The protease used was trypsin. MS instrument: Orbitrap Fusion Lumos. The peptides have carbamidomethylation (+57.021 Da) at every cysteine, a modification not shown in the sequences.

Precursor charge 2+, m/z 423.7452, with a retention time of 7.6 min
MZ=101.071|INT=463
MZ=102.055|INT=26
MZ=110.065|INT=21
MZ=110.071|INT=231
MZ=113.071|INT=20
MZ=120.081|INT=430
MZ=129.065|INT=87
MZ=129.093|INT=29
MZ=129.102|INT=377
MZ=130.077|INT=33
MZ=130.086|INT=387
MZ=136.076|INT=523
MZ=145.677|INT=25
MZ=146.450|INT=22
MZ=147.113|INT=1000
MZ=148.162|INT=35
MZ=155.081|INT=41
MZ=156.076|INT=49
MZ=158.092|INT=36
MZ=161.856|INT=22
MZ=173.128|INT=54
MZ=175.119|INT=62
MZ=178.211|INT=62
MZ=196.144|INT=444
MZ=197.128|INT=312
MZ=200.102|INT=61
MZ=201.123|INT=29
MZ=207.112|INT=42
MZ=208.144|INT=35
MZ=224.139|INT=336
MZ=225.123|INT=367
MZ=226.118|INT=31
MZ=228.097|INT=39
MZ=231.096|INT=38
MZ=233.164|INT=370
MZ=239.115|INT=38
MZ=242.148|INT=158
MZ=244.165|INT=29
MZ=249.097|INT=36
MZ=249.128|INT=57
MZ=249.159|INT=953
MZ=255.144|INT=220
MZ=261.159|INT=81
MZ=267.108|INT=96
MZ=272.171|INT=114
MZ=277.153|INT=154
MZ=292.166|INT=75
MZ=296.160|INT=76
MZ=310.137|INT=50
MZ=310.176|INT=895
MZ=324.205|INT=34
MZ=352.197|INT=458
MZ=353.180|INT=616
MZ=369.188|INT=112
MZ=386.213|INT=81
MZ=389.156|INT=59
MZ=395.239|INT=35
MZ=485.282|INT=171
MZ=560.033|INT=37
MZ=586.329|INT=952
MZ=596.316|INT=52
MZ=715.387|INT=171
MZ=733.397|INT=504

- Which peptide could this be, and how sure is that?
  IFTVNPR, probability 0.99

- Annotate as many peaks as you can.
  y5+: 586.33
y6+: 733.40
F immonium: 120.08
a2+: 233.16
y2-NH3+: 255.14
y4+: 485.28
y6-H2O+: 715.39
y2+: 272.17
y3-NH3+: 369.19
b2+: 261.16
y3+: 386.21
y1+: 175.12
y1-NH3+: 158.09

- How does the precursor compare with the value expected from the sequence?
  A theoretical m/z of 423.7452 puts the error at -0.1 ppm.